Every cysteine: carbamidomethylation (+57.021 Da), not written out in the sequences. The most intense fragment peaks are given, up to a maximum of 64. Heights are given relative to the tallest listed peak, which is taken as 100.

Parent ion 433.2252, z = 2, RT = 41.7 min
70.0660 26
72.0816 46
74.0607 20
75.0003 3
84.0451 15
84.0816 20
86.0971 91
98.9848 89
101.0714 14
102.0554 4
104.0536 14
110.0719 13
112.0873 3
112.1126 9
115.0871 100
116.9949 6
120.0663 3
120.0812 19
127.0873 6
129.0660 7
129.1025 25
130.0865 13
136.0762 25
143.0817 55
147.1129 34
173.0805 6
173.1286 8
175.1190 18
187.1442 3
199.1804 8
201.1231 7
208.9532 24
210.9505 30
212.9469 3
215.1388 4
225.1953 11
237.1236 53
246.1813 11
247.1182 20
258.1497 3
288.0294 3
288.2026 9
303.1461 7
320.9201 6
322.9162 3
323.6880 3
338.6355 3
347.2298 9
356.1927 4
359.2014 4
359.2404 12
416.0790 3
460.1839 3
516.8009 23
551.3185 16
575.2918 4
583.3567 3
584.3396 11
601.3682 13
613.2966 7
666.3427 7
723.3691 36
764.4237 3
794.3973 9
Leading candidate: AAGDGFTVK, probability 0.99
Formula: C38H60N10O13
Theoretical neutral mass: 864.4341 Da
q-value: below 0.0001
Taxon: Mus musculus
Observed mass: 864.436 Da
Fragment ions: a2 at 115.0871, b2 at 143.0817, imm(V) at 72.0816, y7 at 723.3691, y1 at 147.1129, y1-H2O at 129.1025, imm(T) at 74.0607, imm(K-NH3) at 84.0816, imm(F) at 120.0812, y5 at 551.3185, y1-NH3 at 130.0865, y2 at 246.1813, y3 at 347.2298, y8 at 794.3973, y6 at 666.3427

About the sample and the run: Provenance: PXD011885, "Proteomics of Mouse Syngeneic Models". Biological source: Mus musculus. Ten commonly used mouse syngeneic tumor models were characterised by proteomics, alongside genomics and transcriptomics, to compare them with human tumors for immuno-oncology model selection. Cells grown in vitro and tumors grown in immunocompetent strain-matched mice were split into membrane-enriched and soluble fractions. These runs are membrane fractions, one per model. Digestion of the proteins employed trypsin. The mass spectrometer used was Q Exactive, with HCD as the fragmentation method.